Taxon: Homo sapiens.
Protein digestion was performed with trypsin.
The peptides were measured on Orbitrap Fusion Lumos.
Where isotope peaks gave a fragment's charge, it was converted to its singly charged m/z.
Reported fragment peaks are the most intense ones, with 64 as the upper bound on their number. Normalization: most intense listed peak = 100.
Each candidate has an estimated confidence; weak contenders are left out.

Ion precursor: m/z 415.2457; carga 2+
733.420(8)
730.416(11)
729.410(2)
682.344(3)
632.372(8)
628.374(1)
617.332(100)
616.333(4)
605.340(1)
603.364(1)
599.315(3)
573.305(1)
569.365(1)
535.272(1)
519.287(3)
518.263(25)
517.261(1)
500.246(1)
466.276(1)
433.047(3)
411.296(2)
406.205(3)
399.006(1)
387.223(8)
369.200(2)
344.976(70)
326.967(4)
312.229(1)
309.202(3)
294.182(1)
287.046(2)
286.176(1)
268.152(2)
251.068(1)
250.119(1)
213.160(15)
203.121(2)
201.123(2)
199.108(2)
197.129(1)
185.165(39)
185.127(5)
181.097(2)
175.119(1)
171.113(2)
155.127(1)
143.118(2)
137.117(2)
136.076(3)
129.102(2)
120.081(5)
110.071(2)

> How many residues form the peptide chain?
Peptide length = 7 residues.

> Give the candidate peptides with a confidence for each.
VIVMTTR[Label:13C(6)15N(4)] (confident)

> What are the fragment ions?
185.127 = y1+ | 286.176 = y2+ | 387.223 = y3+ | 518.263 = y4+ | 617.332 = y5+ | 730.416 = y6+ | 213.160 = b2+ | 312.229 = b3+ | 185.165 = a2+

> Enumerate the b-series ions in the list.
b2 and b3.

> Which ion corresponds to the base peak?
m/z 617.332: y5+, the last 5 residues (VMTTR), charge 1+.

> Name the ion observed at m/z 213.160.
The m/z 213.160 peak is b2+, meaning the first 2 residues (VI), charge 1+.

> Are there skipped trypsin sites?
Zero.